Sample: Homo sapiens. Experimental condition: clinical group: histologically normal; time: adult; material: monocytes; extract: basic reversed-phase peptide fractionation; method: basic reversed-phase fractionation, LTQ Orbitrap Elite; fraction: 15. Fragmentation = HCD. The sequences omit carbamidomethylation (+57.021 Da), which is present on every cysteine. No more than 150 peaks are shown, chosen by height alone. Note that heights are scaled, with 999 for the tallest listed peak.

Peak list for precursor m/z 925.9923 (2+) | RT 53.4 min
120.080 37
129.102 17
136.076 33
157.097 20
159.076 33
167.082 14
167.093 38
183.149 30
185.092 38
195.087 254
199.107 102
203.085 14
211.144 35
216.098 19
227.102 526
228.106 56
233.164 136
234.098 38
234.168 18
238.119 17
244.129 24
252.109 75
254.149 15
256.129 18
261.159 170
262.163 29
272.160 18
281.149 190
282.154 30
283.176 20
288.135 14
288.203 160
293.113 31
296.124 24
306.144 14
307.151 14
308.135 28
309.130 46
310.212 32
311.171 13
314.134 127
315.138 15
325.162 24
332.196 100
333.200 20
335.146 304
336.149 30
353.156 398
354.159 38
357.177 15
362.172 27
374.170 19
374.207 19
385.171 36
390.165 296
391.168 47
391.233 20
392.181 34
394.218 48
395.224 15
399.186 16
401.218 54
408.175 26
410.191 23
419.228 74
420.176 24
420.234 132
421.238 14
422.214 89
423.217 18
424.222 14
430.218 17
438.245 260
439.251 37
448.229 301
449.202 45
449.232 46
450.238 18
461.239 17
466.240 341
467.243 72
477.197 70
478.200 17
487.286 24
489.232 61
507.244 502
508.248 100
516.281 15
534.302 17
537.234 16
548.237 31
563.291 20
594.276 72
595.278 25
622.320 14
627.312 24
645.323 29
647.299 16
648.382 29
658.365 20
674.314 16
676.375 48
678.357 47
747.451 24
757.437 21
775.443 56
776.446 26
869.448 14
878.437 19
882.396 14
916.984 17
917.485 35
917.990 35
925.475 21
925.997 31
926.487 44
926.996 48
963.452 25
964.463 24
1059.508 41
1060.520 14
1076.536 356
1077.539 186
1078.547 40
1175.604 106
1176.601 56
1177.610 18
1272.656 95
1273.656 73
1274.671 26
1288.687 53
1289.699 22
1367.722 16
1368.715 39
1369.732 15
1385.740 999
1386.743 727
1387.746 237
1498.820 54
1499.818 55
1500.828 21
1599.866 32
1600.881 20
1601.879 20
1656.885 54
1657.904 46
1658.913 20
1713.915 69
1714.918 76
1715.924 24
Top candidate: HGGTIPIVPTAEFQDRI, 99%
PTMs: none | Calculated mass: 1849.9686 Da | Intensity explained: 60% | Protein: Glutamate dehydrogenase 1, mitochondrial (GLUD1, P00367) | Location: 481-497 | Precursor neutral mass: 1849.970 Da
What each peak is: 120.080 (imm. F), 159.076 (internal-GT), 167.093 (a2), 183.149 (internal-IP-CO), 195.087 (b2), 199.107 (internal-PT), 211.144 (internal-IP), 216.098 (internal-GGT), 234.098 (b3-H2O), 252.109 (b3), 254.149 (internal-GTI-H2O), 272.160 (internal-GTI), 288.203 (y2), 310.212 (internal-PIV), 325.162 (a4), 335.146 (b4-H2O), 336.149 (b4-H2O 13C), 353.156 (b4), 354.159 (b4 13C), 399.186 (internal-PTAE), 438.245 (a5), 439.251 (a5 13C), 448.229 (b5-H2O), 449.202 (internal-TAEF), 449.232 (b5-H2O 13C), 450.238 (b5-H2O 13C2), 466.240 (b5), 467.243 (b5 13C), 563.291 (b6), 648.382 (a7), 658.365 (b7-H2O), 674.314 (internal-PTAEFQ), 676.375 (b7), 678.357 (y5), 747.451 (a8), 757.437 (b8-H2O), 775.443 (b8), 776.446 (b8 13C), 878.437 (y7), 916.984 (p-H2O++), 917.485 (p-NH3++), 917.990 (p-NH3++ 13C), 1059.508 (y9-NH3), 1060.520 (y9-NH3 13C), 1076.536 (y9), 1077.539 (y9 13C), 1078.547 (y9 13C2), 1175.604 (y10), 1176.601 (y10 13C), 1177.610 (y10 13C2), 1288.687 (y11), 1289.699 (y11 13C), 1367.722 (y12-H2O), 1368.715 (y12-NH3), 1385.740 (y12), 1386.743 (y12 13C), 1387.746 (y12 13C2), 1498.820 (y13), 1499.818 (y13 13C), 1500.828 (y13 13C2), 1599.866 (y14), 1600.881 (y14 13C), 1601.879 (y14 13C2), 1656.885 (y15), 1713.915 (y16), 1714.918 (y16 13C), 1715.924 (y16 13C2)